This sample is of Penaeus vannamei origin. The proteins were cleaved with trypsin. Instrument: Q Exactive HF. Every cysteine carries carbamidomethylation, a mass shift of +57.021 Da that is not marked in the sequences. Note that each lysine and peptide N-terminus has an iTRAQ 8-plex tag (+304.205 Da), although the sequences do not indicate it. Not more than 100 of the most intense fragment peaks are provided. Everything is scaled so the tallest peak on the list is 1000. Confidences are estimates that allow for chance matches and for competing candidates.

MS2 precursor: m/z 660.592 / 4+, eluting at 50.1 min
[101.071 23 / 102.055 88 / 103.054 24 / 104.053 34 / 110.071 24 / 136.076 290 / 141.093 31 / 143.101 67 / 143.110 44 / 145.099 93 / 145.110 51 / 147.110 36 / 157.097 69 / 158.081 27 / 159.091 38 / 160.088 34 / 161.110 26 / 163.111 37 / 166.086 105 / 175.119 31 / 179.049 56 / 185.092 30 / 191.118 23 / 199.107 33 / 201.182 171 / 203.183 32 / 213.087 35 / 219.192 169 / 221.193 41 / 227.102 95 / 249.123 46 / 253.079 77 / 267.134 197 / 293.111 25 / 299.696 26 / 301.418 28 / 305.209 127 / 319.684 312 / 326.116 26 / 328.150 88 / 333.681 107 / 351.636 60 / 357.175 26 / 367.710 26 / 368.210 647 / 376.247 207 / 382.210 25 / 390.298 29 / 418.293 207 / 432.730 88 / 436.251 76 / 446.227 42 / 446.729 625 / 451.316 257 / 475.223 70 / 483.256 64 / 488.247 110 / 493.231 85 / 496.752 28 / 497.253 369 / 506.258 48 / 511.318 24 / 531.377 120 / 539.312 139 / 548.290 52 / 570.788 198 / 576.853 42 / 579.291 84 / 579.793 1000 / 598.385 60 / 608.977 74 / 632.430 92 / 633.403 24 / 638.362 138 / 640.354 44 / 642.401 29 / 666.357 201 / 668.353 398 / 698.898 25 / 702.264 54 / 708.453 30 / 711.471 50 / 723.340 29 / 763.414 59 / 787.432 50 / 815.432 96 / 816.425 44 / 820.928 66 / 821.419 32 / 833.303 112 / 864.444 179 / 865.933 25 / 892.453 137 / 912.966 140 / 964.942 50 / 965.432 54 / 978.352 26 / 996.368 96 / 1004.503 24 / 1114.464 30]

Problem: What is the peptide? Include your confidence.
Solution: {"AYEFPSDEEDRLGDLFK": "confident"}

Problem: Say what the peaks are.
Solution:
imm E: 102.06
imm Y: 136.08
y2^2: 299.70
b1: 376.25
y1: 451.32
a2: 511.32
b2: 539.31
y7^2: 576.85
y2: 598.39
y13^3: 608.98
a3: 640.35
b3: 668.35
y9^2: 698.90
y3: 711.47
y10^2: 763.41
a4: 787.43
b4: 815.43
y11^2: 820.93
y12^2: 864.44
y13^2: 912.97
b14^2: 964.94